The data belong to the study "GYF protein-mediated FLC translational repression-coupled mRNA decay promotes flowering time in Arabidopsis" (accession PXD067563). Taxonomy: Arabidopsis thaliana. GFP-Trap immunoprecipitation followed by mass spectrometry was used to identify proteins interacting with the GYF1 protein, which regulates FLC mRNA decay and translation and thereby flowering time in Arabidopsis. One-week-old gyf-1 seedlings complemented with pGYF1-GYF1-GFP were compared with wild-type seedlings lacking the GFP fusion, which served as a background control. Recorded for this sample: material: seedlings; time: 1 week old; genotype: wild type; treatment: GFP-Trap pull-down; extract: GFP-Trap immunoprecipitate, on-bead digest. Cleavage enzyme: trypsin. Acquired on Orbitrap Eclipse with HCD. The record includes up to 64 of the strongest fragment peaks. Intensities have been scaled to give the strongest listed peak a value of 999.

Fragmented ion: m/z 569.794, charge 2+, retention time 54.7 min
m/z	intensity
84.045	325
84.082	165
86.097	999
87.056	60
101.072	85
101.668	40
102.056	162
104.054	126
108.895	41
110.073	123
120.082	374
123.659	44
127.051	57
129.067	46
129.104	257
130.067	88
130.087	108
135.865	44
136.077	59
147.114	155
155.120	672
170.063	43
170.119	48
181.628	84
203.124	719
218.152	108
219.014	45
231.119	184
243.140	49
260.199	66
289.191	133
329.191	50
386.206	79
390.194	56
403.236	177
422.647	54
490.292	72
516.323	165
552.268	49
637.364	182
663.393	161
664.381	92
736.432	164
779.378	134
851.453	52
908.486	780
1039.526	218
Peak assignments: y1 at 147.114; y2 at 260.199; y4 at 490.292; y5 at 637.364; y6 at 736.432; y7 at 851.453; y8 at 908.486; y9 at 1039.526; b2 at 231.119; y1-18 at 129.104; y1-17 at 130.087; a2 at 203.124; imm E-18 at 84.045; imm K-17 at 84.082; imm L/I at 86.097; imm E at 102.056; imm M at 104.054; imm F at 120.082
Putative peptide: VMGDVFTELK (0.99)
Mods: none; Theoretical neutral mass: 1137.5740 Da; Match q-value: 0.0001; Order taken from the database: T7-E8